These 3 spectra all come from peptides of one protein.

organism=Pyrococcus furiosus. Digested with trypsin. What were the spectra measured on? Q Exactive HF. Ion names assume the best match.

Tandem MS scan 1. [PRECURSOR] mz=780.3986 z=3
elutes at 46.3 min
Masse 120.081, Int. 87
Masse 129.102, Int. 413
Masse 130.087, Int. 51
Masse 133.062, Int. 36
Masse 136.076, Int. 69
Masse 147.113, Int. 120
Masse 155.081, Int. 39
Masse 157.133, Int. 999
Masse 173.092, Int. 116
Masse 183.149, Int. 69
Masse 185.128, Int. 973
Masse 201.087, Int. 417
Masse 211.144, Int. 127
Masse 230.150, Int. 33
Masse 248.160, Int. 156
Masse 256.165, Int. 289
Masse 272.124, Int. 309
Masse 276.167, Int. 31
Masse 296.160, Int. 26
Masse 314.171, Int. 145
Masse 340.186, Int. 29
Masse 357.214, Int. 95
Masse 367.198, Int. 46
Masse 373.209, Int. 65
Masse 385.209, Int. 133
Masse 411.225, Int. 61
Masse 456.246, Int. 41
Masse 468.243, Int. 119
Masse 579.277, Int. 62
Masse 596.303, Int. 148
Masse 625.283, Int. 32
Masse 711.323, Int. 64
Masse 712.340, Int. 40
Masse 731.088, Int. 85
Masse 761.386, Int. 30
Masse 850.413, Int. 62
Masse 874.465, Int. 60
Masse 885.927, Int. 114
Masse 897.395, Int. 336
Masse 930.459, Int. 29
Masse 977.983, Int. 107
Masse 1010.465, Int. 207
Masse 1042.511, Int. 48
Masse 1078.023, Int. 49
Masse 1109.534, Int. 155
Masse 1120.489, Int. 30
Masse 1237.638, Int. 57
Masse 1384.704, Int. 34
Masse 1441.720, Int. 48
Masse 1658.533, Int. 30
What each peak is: 120.081 is immonium F, 129.102 is y1-H2O, 130.087 is y1-NH3, 136.076 is immonium Y, 147.113 is y1, 157.133 is a2, 173.092 is internal AE-CO, 185.128 is b2, 201.087 is internal AE, 230.150 is y2-H2O, 248.160 is y2, 256.165 is b3, 272.124 is internal AEA, 296.160 is internal LAE-H2O, 314.171 is internal LAE, 357.214 is a4, 367.198 is b4-H2O, 385.209 is b4, 411.225 is y3, 456.246 is b5, 468.243 is y4, 579.277 is y5-NH3, 596.303 is y5, 711.323 is y6, 850.413 is y15²⁺, 885.927 is y16²⁺, 897.395 is y8, 977.983 is y18²⁺, 1010.465 is y9, 1042.511 is y19²⁺, 1078.023 is y20²⁺, 1109.534 is y10, 1237.638 is y11, 1384.704 is y12, 1441.720 is y13
Putative peptide: ALAEALAEEGFKVIGEDQGYTK
P(correct): 0.99

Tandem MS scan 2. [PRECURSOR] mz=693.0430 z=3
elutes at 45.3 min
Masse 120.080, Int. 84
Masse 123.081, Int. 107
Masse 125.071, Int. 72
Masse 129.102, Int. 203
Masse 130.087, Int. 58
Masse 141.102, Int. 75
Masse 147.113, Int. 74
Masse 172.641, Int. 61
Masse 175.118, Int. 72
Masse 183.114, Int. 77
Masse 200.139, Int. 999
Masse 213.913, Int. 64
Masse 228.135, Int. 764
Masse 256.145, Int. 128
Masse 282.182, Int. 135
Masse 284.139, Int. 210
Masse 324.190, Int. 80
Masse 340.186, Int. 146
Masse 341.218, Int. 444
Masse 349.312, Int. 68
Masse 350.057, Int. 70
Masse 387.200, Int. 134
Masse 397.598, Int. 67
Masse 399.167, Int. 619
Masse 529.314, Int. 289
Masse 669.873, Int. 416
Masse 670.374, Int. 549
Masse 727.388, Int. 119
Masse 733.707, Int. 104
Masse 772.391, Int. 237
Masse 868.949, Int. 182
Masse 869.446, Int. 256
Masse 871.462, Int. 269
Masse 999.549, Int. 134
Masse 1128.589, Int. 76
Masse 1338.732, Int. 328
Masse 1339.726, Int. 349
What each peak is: 175.118 is y1, 200.139 is a2, 228.135 is b2, 256.145 is internal PW-CO, 284.139 is internal PW, 324.190 is b3-NH3, 340.186 is internal PLE, 341.218 is b3, 399.167 is internal PWD, 529.314 is y5, 669.873 is y12²⁺, 670.374 is y12²⁺ 13C, 727.388 is y13²⁺, 772.391 is y7, 868.949 is y15²⁺, 869.446 is y15²⁺ 13C, 871.462 is y8, 999.549 is y9, 1128.589 is y10, 1338.732 is y12, 1339.726 is y12 13C
Putative peptide: NLLPWDPLEKVNEPSGLR
P(correct): 0.99

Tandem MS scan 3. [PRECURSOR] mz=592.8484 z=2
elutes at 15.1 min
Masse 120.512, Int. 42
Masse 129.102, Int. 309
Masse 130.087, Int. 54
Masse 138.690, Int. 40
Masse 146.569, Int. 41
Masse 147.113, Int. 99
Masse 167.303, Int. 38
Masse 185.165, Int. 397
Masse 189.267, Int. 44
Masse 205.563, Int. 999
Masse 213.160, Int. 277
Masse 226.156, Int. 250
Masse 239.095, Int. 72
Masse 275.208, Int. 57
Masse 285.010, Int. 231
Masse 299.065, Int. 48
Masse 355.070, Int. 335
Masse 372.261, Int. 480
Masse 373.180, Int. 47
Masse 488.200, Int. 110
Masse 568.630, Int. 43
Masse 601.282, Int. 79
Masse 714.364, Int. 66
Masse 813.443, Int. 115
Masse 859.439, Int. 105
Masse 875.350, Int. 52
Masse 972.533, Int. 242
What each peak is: 129.102 is y1-H2O, 130.087 is y1-NH3, 147.113 is y1, 185.165 is a2, 213.160 is b2, 275.208 is y2, 372.261 is y3, 488.200 is internal DKED, 813.443 is b7, 972.533 is y8
Putative peptide: VLIDKEDPKK
P(correct): 0.99

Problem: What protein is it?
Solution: Serine hydroxymethyltransferase (glyA, Q8U039).

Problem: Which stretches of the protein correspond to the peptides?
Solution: ALAEALAEEGFKVIGEDQGYTK (294-315), NLLPWDPLEKVNEPSGLR (348-365), VLIDKEDPKK (391-400).

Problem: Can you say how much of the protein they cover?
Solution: 12% coverage, from 50 of 427 residues.